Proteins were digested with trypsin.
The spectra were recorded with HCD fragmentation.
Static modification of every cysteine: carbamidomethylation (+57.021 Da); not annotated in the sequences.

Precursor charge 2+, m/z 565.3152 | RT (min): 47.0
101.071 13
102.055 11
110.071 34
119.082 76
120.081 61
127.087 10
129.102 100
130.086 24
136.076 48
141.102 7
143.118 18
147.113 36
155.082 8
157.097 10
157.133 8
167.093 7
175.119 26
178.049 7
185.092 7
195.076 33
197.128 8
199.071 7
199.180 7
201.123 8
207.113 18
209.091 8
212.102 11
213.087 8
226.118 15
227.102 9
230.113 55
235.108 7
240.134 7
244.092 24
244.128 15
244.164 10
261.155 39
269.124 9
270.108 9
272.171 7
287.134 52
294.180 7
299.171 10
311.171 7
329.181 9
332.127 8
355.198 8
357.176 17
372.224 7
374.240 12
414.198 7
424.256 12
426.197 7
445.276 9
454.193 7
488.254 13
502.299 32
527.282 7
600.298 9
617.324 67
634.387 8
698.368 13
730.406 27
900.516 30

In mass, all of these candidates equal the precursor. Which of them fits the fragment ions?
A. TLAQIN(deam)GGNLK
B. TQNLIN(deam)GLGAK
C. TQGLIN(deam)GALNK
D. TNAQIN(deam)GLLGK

Answer: C
How many b and y ions does each candidate match? 2 for A, 4 for B, 10 for C and 3 for D.

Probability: 99%
Fragment matches: {"y1": 147.113, "y2": 261.155, "y3": 374.240, "y4": 445.276, "y5": 502.299, "y6": 617.324, "y7": 730.406, "y9": 900.516, "b2": 230.113, "b3": 287.134, "y1-H2O": 129.102, "y1-NH3": 130.086, "y2-NH3": 244.128, "y6-NH3": 600.298, "b2-H2O": 212.102, "b2-NH3": 213.087, "b3-H2O": 269.124, "b3-NH3": 270.108, "internal-N(deam)GA": 244.092, "internal-QGL": 299.171, "internal-IN(deam)GA": 357.176, "Q immonium": 101.071}